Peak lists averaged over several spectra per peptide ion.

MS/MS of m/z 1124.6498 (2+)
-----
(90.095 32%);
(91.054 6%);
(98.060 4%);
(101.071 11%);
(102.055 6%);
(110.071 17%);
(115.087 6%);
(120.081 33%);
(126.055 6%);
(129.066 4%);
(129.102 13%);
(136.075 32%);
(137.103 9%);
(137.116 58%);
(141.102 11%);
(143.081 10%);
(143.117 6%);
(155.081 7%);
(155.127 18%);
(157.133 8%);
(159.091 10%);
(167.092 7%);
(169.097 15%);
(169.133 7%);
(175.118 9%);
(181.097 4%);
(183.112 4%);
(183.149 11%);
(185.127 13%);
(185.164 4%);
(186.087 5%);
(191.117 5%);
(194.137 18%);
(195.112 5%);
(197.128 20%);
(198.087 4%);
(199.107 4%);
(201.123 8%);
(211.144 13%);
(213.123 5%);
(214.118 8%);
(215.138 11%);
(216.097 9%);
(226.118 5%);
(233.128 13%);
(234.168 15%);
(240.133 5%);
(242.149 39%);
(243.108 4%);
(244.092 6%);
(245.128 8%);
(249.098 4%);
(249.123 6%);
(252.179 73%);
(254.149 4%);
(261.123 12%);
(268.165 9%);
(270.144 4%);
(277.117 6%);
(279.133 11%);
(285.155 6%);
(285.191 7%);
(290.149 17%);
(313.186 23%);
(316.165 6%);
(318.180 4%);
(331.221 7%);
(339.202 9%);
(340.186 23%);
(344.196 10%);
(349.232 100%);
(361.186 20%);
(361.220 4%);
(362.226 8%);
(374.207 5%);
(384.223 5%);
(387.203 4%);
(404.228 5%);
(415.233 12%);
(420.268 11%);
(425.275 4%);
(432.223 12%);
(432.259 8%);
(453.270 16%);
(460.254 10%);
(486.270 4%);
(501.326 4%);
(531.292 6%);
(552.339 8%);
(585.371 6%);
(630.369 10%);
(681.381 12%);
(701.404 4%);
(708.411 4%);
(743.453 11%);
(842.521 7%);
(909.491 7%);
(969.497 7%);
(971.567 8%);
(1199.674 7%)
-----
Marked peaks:
- 102.06: Imm-E
- 115.09: a2
- 120.08: Imm-F
- 137.12: y1-H2O
- 143.08: b2
- 155.13: y1
- 226.12: int. APG
- 234.17: y2-H2O
- 242.15: b3
- 252.18: y2
- 268.17: int. VAP
- 285.19: a4
- 290.15: int. AFA
- 313.19: b4
- 316.17: int. FAP
- 318.18: int. VAF
- 331.22: y3-H2O
- 340.19: int. PLE
- 349.23: y3
- 362.23: int. APGK(+8)
- 387.20: int. AFAP
- 420.27: y4
- 432.26: a5
- 453.27: int. PLEI
- 460.25: b5
- 501.33: int. PGK(+8)PL
- 531.29: b6
- 552.34: int. PLEIV
- 630.37: int. PGK(+8)PLE
- 681.38: int. PLEIVE
- 1199.67: y11-H2O
ID: AAVAFAPGK(+8)PLEIVEIDVAPPK(+8)
Confidence in the match: fairly high, 90%
Intensity explained: 48%
Organism: Escherichia coli

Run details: The sample originates from Escherichia coli. Fragmentation method: HCD.